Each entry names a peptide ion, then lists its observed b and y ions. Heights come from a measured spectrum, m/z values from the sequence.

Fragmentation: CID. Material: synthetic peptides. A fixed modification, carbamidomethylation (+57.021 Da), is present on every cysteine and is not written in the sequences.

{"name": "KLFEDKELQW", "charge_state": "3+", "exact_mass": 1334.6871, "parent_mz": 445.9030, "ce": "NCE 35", "peakList": [[195.131,1,"b3++"],[205.097,34,"y1"],[242.186,7,"b2"],[259.652,1,"b4++"],[317.166,3,"b5++"],[333.156,4,"y2"],[352.192,1,"y5++"],[381.213,2,"b6++"],[389.255,3,"b3"],[446.240,1,"y3"],[474.227,1,"y7++"],[502.277,17,"b8++"],[518.297,2,"b4"],[547.761,1,"y8++"],[566.306,100,"b9++"],[575.282,2,"y4"],[604.303,2,"y9++"],[633.324,2,"b5"],[703.377,1,"y5"],[761.419,1,"b6"],[818.404,1,"y6"],[890.462,1,"b7"],[1003.546,1,"b8"]]}

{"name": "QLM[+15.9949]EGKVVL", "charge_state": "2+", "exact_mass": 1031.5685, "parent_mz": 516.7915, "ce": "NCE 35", "peakList": [[229.670,1,"y4++"],[231.170,15,"y2"],[242.150,5,"b2"],[330.239,4,"y3"],[352.176,1,"b6++"],[389.185,4,"b3"],[396.220,7,"y7++"],[401.710,15,"b7++"],[451.244,100,"b8++"],[452.762,3,"y8++"],[458.334,4,"y4"],[575.249,2,"b5"],[644.398,10,"y6"],[703.344,5,"b6"],[791.433,15,"y7"],[802.413,24,"b7"],[901.481,13,"b8"],[904.517,1,"y8"]]}

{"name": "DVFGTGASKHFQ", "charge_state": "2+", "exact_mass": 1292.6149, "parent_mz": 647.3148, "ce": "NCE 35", "peakList": [[215.103,5,"b2"],[294.145,17,"y2"],[359.188,1,"y6++"],[362.171,4,"b3"],[387.698,2,"y7++"],[419.193,4,"b4"],[431.204,17,"y3"],[432.217,3,"b9++"],[438.222,6,"y8++"],[466.733,14,"y9++"],[500.746,19,"b10++"],[520.240,5,"b5"],[540.267,100,"y10++"],[559.299,10,"y4"],[574.280,43,"b11++"],[577.262,2,"b6"],[589.801,28,"y11++"],[648.299,1,"b7"],[717.368,15,"y6"],[735.331,2,"b8"],[774.389,45,"y7"],[863.426,2,"b9"],[875.437,16,"y8"],[932.458,32,"y9"],[1000.485,4,"b10"],[1079.527,11,"y10"],[1147.553,10,"b11"]]}

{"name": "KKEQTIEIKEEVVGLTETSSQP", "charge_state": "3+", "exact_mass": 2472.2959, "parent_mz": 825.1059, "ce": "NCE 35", "peakList": [[244.129,1,"y2"],[257.197,1,"b2"],[308.177,1,"b5++"],[331.161,1,"y3"],[386.240,1,"b3"],[418.193,1,"y4"],[429.240,1,"b7++"],[485.782,1,"b8++"],[514.298,1,"b4"],[519.241,1,"y5"],[549.830,4,"b9++"],[614.351,3,"b10++"],[615.346,1,"b5"],[648.284,2,"y6"],[678.872,5,"b11++"],[728.406,18,"b12++"],[728.430,18,"b6"],[752.380,4,"y14++"],[777.940,23,"b13++"],[806.451,21,"b14++"],[857.473,3,"b7"],[862.415,1,"y8"],[862.993,30,"b15++"],[873.444,1,"y16++"],[913.517,8,"b16++"],[919.437,3,"y9"],[929.986,2,"y17++"],[970.557,4,"b8"],[978.038,8,"b17++"],[980.510,2,"y18++"],[1018.505,3,"y10"],[1028.562,11,"b18++"],[1044.539,2,"y19++"],[1072.078,14,"b19++"],[1098.652,2,"b9"],[1115.594,16,"b20++"],[1117.573,2,"y11"],[1179.624,100,"b21++"],[1227.694,1,"b10"],[1246.616,1,"y12"],[1356.737,1,"b11"],[1375.659,1,"y13"],[1455.805,1,"b12"],[1503.754,1,"y14"],[1554.874,1,"b13"],[1611.895,1,"b14"],[1616.838,1,"y15"],[1745.880,1,"y16"]]}

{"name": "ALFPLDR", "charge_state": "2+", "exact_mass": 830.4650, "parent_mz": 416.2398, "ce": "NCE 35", "peakList": [[175.119,1,"y1"],[185.128,28,"b2"],[250.645,3,"y4++"],[290.146,1,"y2"],[324.179,100,"y5++"],[332.197,45,"b3"],[380.721,1,"y6++"],[403.230,1,"y3"],[429.250,1,"b4"],[500.283,97,"y4"],[542.334,1,"b5"],[647.351,79,"y5"],[657.361,1,"b6"],[760.435,1,"y6"]]}

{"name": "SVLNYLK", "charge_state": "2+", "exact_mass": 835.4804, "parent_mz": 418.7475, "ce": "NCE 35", "peakList": [[147.113,2,"y1"],[187.108,26,"b2"],[260.197,1,"y2"],[269.155,1,"y4++"],[300.192,2,"b3"],[325.697,1,"y5++"],[375.231,1,"y6++"],[423.260,1,"y3"],[537.303,8,"y4"],[577.298,1,"b5"],[650.387,100,"y5"],[690.382,2,"b6"],[749.456,1,"y6"]]}

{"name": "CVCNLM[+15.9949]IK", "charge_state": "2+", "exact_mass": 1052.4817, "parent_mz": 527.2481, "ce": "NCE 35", "peakList": [[260.106,26,"b2"],[260.197,26,"y2"],[397.699,6,"y6++"],[407.232,13,"y3"],[420.137,8,"b3"],[447.233,3,"y7++"],[520.316,13,"y4"],[534.180,1,"b4"],[634.359,14,"y5"],[647.264,6,"b5"],[794.299,100,"b6"],[794.390,100,"y6"],[893.458,2,"y7"],[907.383,10,"b7"]]}

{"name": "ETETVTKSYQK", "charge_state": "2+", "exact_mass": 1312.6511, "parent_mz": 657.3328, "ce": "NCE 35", "peakList": [[231.098,6,"b2"],[275.171,5,"y2"],[327.184,1,"y5++"],[360.140,2,"b3"],[377.708,2,"y6++"],[395.203,3,"b7++"],[427.243,3,"y7++"],[438.235,9,"y3"],[461.188,3,"b4"],[477.766,24,"y8++"],[520.251,1,"b9++"],[525.267,54,"y4"],[542.288,37,"y9++"],[560.256,4,"b5"],[584.280,7,"b10++"],[592.812,36,"y10++"],[661.304,1,"b6"],[754.409,100,"y6"],[789.399,2,"b7"],[853.478,32,"y7"],[876.431,3,"b8"],[954.525,30,"y8"],[1039.494,5,"b9"],[1083.568,12,"y9"],[1167.553,11,"b10"],[1184.616,1,"y10"]]}

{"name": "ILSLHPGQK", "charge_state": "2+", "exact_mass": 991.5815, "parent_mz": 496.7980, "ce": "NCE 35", "peakList": [[147.113,1,"y1"],[215.126,1,"y4++"],[227.175,17,"b2"],[275.171,1,"y2"],[283.656,3,"y5++"],[314.207,6,"b3"],[332.193,2,"y3"],[340.198,1,"y6++"],[359.716,1,"b7++"],[383.714,35,"y7++"],[423.745,1,"b8++"],[427.292,1,"b4"],[429.246,40,"y4"],[440.256,25,"y8++"],[564.350,22,"b5"],[566.305,20,"y5"],[661.403,1,"b6"],[679.389,10,"y6"],[718.425,1,"b7"],[766.421,100,"y7"],[846.483,4,"b8"],[879.505,4,"y8"]]}

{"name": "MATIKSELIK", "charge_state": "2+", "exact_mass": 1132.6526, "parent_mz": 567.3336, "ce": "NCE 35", "peakList": [[203.085,6,"b2"],[260.197,3,"y2"],[273.159,1,"b5++"],[295.181,1,"y5++"],[304.133,7,"b3"],[316.675,1,"b6++"],[359.229,11,"y6++"],[373.281,5,"y3"],[381.197,1,"b7++"],[415.771,2,"y7++"],[417.217,2,"b4"],[466.295,100,"y8++"],[494.281,1,"b9++"],[501.813,17,"y9++"],[502.324,17,"y4"],[545.312,3,"b5"],[589.356,19,"y5"],[632.344,1,"b6"],[717.451,32,"y6"],[761.386,4,"b7"],[830.535,12,"y7"],[874.470,10,"b8"],[931.582,29,"y8"],[987.554,12,"b9"],[1002.619,5,"y9"]]}